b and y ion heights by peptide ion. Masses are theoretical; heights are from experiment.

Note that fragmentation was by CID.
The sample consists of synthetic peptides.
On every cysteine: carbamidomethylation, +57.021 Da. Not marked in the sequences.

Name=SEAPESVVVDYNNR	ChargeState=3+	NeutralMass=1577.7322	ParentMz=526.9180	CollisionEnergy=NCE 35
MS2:
175.119 ... 89 y1
202.106 ... 10 y3^2
217.082 ... 74 b2
283.638 ... 48 y4^2
288.119 ... 114 b3
289.162 ... 70 y2
341.151 ... 86 y5^2
385.172 ... 20 b4
390.685 ... 393 y6^2
403.205 ... 101 y3
440.220 ... 271 y7^2
489.754 ... 1000 y8^2
533.270 ... 50 y9^2
566.268 ... 195 y4
597.791 ... 54 y10^2
601.246 ... 679 b6
646.318 ... 121 y11^2
681.295 ... 455 y5
681.836 ... 455 y12^2
700.315 ... 159 b7
746.357 ... 29 y13^2
780.363 ... 198 y6
799.383 ... 82 b8
879.432 ... 45 y7
898.452 ... 15 b9
978.500 ... 69 y8
1065.532 ... 3 y9

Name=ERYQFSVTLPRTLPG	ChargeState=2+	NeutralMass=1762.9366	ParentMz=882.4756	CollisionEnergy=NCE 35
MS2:
286.151 ... 30 b2
286.176 ... 30 y3
377.235 ... 2 y7^2
387.224 ... 12 y4
449.214 ... 14 b3
477.293 ... 3 y9^2
506.248 ... 4 b8^2
543.325 ... 18 y5
577.273 ... 30 b4
594.343 ... 3 y11^2
611.317 ... 12 b10^2
640.378 ... 193 y6
658.372 ... 6 y12^2
689.367 ... 159 b11^2
724.341 ... 23 b5
739.891 ... 86 b12^2
739.904 ... 86 y13^2
753.462 ... 86 y7
796.433 ... 134 b13^2
811.373 ... 58 b6
817.954 ... 1000 y14^2
844.960 ... 143 b14^2
854.509 ... 197 y8
910.442 ... 35 b7
953.578 ... 78 y9
1011.489 ... 40 b8
1040.610 ... 168 y10
1124.573 ... 225 b9
1187.678 ... 108 y11
1221.626 ... 9 b10
1315.737 ... 53 y12
1377.727 ... 4 b11
1478.775 ... 136 b12
1478.800 ... 136 y13
1591.859 ... 3 b13

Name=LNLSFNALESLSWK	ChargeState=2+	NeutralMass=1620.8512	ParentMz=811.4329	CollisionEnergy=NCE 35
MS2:
228.134 ... 36 b2
333.192 ... 145 y2
341.218 ... 114 b3
420.224 ... 1000 y3
428.250 ... 113 b4
431.737 ... 10 y7^2
467.256 ... 4 y8^2
524.277 ... 22 y9^2
533.308 ... 286 y4
575.319 ... 114 b5
597.811 ... 41 y10^2
620.340 ... 467 y5
641.327 ... 18 y11^2
689.362 ... 197 b6
697.869 ... 529 y12^2
749.383 ... 528 y6
760.399 ... 150 b7
862.467 ... 424 y7
873.483 ... 78 b8
933.504 ... 277 y8
1002.525 ... 167 b9
1047.547 ... 639 y9
1089.557 ... 139 b10
1194.615 ... 473 y10
1202.642 ... 583 b11
1281.647 ... 592 y11
1289.674 ... 91 b12
1394.731 ... 184 y12
1475.753 ... 97 b13

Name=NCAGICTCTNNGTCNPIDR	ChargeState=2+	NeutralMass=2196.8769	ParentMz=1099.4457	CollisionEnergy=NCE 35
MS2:
346.118 ... 40 b3
403.139 ... 100 b4
403.230 ... 100 y3
500.283 ... 583 y4
516.224 ... 111 b5
614.326 ... 340 y5
631.283 ... 13 y11^2
676.254 ... 51 b6
761.822 ... 18 y13^2
774.356 ... 281 y6
777.302 ... 60 b7
841.838 ... 51 y14^2
875.404 ... 211 y7
898.380 ... 55 y15^2
926.890 ... 235 y16^2
932.425 ... 669 y8
937.332 ... 55 b8
962.409 ... 420 y17^2
1038.380 ... 152 b9
1042.424 ... 250 y18^2
1046.468 ... 1000 y9
1152.423 ... 137 b10
1160.511 ... 337 y10
1261.559 ... 302 y11
1266.466 ... 226 b11
1421.590 ... 390 y12
1424.535 ... 93 b13
1522.637 ... 454 y13
1584.566 ... 71 b14
1682.668 ... 943 y14
1698.609 ... 244 b15
1852.773 ... 145 y16

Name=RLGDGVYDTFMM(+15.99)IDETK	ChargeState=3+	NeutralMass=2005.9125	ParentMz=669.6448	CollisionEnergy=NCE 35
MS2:
248.160 ... 188 y2
250.135 ... 12 b5^2
270.192 ... 4 b2
299.669 ... 19 b6^2
303.161 ... 3 y5^2
327.214 ... 10 b3
377.203 ... 228 y3
381.201 ... 44 b7^2
438.714 ... 36 b8^2
442.199 ... 260 y7^2
442.241 ... 260 b4
489.238 ... 404 b9^2
492.230 ... 740 y4
499.262 ... 57 b5
515.733 ... 150 y8^2
562.772 ... 357 b10^2
566.257 ... 209 y9^2
598.331 ... 485 b6
605.314 ... 357 y5
623.770 ... 124 y10^2
628.292 ... 194 b11^2
701.810 ... 422 b12^2
705.302 ... 112 y11^2
752.349 ... 274 y6
758.352 ... 1000 b13^2
761.394 ... 247 b7
783.347 ... 16 y13^2
815.866 ... 616 b14^2
869.371 ... 16 y15^2
876.421 ... 145 b8
880.387 ... 763 b15^2
883.390 ... 764 y7
930.911 ... 922 b16^2
977.469 ... 190 b9
1030.458 ... 195 y8
1124.537 ... 134 b10
1131.506 ... 56 y9
1246.533 ... 37 y10
1255.578 ... 27 b11
1402.613 ... 9 b12
1409.596 ... 7 y11
1515.697 ... 3 b13

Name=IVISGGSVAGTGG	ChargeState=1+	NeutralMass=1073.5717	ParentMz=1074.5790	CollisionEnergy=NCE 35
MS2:
326.244 ... 10 b3
362.167 ... 32 y5
413.276 ... 15 b4
461.235 ... 33 y6
470.297 ... 23 b5
527.319 ... 74 b6
548.267 ... 50 y7
605.289 ... 55 y8
614.351 ... 114 b7
662.310 ... 181 y9
713.419 ... 683 b8
749.342 ... 496 y10
784.456 ... 1000 b9
841.478 ... 359 b10
862.427 ... 521 y11
942.525 ... 866 b11
961.495 ... 12 y12
999.547 ... 459 b12

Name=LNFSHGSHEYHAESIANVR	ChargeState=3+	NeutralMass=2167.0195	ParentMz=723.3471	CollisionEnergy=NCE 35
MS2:
228.134 ... 39 b2
230.137 ... 6 y4^2
274.187 ... 16 y2
300.150 ... 7 b5^2
330.195 ... 7 y6^2
372.177 ... 36 b7^2
375.203 ... 43 b3
388.230 ... 37 y3
430.235 ... 21 y8^2
440.707 ... 16 b8^2
459.267 ... 177 y4
462.235 ... 33 b4
498.765 ... 222 y9^2
505.228 ... 52 b9^2
572.352 ... 114 y5
580.296 ... 287 y10^2
586.760 ... 92 b10^2
599.294 ... 119 b5
644.818 ... 94 y11^2
655.289 ... 371 b11^2
656.315 ... 124 b6
659.383 ... 1000 y6
690.808 ... 227 b12^2
743.347 ... 31 b7
755.329 ... 175 b13^2
785.374 ... 530 y14^2
788.426 ... 448 y7
798.845 ... 118 b14^2
853.903 ... 392 y15^2
855.387 ... 110 b15^2
859.463 ... 607 y8
880.406 ... 85 b8
890.906 ... 48 b16^2
897.419 ... 371 y16^2
947.927 ... 56 b17^2
970.954 ... 256 y17^2
996.522 ... 94 y9
997.461 ... 100 b18^2
1009.449 ... 221 b9
1159.585 ... 54 y10
1172.512 ... 128 b10
1288.628 ... 13 y11
1309.571 ... 3 b11
1380.608 ... 3 b12
1425.687 ... 5 y12
1512.719 ... 3 y13
1569.740 ... 4 y14

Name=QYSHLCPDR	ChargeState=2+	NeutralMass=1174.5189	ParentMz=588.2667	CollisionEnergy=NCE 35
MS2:
175.119 ... 204 y1
274.118 ... 124 y4^2
290.146 ... 32 y2
292.129 ... 172 b2
315.156 ... 37 b5^2
330.660 ... 24 y5^2
379.161 ... 50 b3
387.199 ... 580 y3
395.171 ... 63 b6^2
399.190 ... 166 y6^2
442.706 ... 299 y7^2
443.697 ... 56 b7^2
501.211 ... 220 b8^2
516.220 ... 177 b4
524.237 ... 440 y8^2
547.229 ... 1000 y4
629.304 ... 284 b5
660.313 ... 372 y5
789.335 ... 239 b6
797.372 ... 184 y6
884.404 ... 693 y7
886.388 ... 81 b7
1001.415 ... 281 b8
1047.468 ... 112 y8

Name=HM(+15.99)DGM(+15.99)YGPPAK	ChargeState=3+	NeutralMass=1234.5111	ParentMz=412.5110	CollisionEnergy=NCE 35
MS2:
147.113 ... 166 y1
158.105 ... 12 y3^2
200.568 ... 22 b3^2
218.150 ... 74 y2
229.079 ... 72 b4^2
235.142 ... 190 y5^2
285.102 ... 126 b2
302.596 ... 540 b5^2
315.203 ... 302 y3
316.674 ... 565 y6^2
384.128 ... 743 b6^2
390.191 ... 241 y7^2
412.255 ... 269 y4
412.639 ... 269 b7^2
418.702 ... 36 y8^2
457.150 ... 288 b4
461.165 ... 16 b8^2
469.277 ... 706 y5
476.216 ... 23 y9^2
545.210 ... 189 b10^2
604.185 ... 645 b5
632.340 ... 1000 y6
824.270 ... 13 b7

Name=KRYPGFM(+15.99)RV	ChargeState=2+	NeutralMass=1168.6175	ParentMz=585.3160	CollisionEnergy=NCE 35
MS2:
274.187 ... 30 y2
285.203 ... 176 b2
313.160 ... 6 y5^2
375.208 ... 34 b6^2
421.223 ... 24 y3
448.267 ... 137 b3
521.269 ... 410 y8^2
526.777 ... 902 b8^2
568.291 ... 1000 y4
602.341 ... 100 b5
625.313 ... 5 y5
722.365 ... 281 y6
749.409 ... 34 b6
885.429 ... 231 y7